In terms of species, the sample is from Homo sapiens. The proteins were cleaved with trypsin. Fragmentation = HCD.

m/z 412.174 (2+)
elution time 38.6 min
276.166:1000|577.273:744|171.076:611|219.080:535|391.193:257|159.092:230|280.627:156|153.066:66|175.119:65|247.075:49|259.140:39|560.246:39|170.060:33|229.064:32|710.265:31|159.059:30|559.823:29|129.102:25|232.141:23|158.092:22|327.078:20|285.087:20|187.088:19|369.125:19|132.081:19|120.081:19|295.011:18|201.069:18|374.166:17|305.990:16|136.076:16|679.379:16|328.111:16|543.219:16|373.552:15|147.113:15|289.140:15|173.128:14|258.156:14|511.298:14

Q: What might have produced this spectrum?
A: DMWDTR
How sure: 95%
Lower-ranked matches: none close

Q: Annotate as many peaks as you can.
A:
y1-NH3	158.092
imm(W)	159.092
y1	175.119
a2	219.080
b2-H2O	229.064
b2	247.075
y2-H2O	258.156
y2-NH3	259.140
y2	276.166
y4-NH3²⁺	280.627
y4²⁺	289.140
y3-NH3	374.166
y3	391.193
y4-NH3	560.246
y4	577.273

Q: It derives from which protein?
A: DNA replication complex GINS protein PSF2 (GINS2, Q9Y248), residues 119 to 124.

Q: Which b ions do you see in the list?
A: b2.

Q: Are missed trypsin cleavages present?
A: Zero missed sites.